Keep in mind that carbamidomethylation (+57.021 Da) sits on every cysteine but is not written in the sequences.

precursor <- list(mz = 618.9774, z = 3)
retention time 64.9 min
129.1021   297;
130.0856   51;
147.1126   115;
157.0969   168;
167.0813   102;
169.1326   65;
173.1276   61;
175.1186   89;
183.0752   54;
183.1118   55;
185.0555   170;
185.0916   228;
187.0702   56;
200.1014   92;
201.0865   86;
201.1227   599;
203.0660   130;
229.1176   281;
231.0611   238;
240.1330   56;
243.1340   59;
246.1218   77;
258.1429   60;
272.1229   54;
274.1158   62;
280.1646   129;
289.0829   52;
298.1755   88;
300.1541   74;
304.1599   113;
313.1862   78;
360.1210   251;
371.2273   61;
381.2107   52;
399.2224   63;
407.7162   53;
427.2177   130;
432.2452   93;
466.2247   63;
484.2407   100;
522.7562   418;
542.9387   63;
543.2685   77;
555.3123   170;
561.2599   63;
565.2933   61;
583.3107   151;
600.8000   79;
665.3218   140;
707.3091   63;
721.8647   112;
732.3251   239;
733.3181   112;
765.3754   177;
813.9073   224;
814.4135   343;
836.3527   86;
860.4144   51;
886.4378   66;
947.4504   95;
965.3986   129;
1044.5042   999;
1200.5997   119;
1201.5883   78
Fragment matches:
  175.12 y(1) +R
  304.16 y(2) +E
  561.26 y(4) +QE
  732.33 y(6) +GN
  860.41 y(7) +K
  947.45 y(8) +S
  1044.50 y(9) +P
  522.76 y(9)++
  1200.60 y(11) +GV
  600.80 y(11)++
  665.32 y(12)++ +E
  721.86 y(13)++ +L
  765.38 y(14)++ +S
  813.91 y(15)++ +P
  542.94 y(15)+++
  229.12 b(2) +VE
  201.12 a(2)
  298.18 a(3)
  129.10 int GV-CO
  157.10 int GV
  167.08 int PS-H2O
  185.09 int PS
  187.07 int EG
  243.13 int LE
  300.15 int LEG
  313.19 int PSK
  399.22 int LEGV
  427.22 int EPSL
  484.24 int PSLEG
  583.31 int PSLEGV
  543.27 y(15)+++ 13C
  814.41 y(15)++ 13C
Proposed sequence: VEPSLEGVPSKGNQEER, secure, 99%
Chemical formula: C77H127N23O30
Theoretical neutral mass: 1853.9119 Da
Matched intensity: 67%
Order not shown by the fragments: V1-E2, G7-V8, G12-N13, Q14-E15

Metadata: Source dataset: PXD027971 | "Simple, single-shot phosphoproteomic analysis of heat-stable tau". The study's record names Macaca mulatta and Rattus norvegicus. Sample conditions: material: dorsolateral prefrontal cortex; time: 28.6 years of age; age group: aged; extract: heat-stable fraction, total lysate (unenriched). Peptides were generated by digestion with trypsin. Run on Q Exactive.